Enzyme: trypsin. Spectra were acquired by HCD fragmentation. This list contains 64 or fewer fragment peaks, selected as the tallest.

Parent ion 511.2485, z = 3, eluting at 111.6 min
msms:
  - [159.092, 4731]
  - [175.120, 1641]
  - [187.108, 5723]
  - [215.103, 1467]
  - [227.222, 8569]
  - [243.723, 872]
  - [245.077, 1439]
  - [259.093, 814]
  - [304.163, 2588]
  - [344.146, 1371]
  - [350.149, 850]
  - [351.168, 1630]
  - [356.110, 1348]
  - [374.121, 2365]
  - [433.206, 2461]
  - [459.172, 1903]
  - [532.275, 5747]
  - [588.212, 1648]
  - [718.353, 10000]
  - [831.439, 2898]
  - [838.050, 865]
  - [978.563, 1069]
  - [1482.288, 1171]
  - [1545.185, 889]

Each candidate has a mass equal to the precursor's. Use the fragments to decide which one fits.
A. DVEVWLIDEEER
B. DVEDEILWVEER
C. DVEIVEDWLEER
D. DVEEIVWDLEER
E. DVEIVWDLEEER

B: DVEDEILWVEER.

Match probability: 99%
Fragment assignments:
| m/z | ion |
|---|---|
| 159.09 | imm W |
| 175.12 | y1 |
| 187.11 | a2 |
| 215.10 | b2 |
| 245.08 | int(ED) |
| 259.09 | int(EE) |
| 304.16 | y2 |
| 344.15 | b3 |
| 351.17 | y5-NH3^2 |
| 356.11 | int(EDE-H2O) |
| 374.12 | int(EDE) |
| 433.21 | y3 |
| 459.17 | b4 |
| 532.28 | y4 |
| 588.21 | b5 |
| 718.35 | y5 |
| 831.44 | y6 |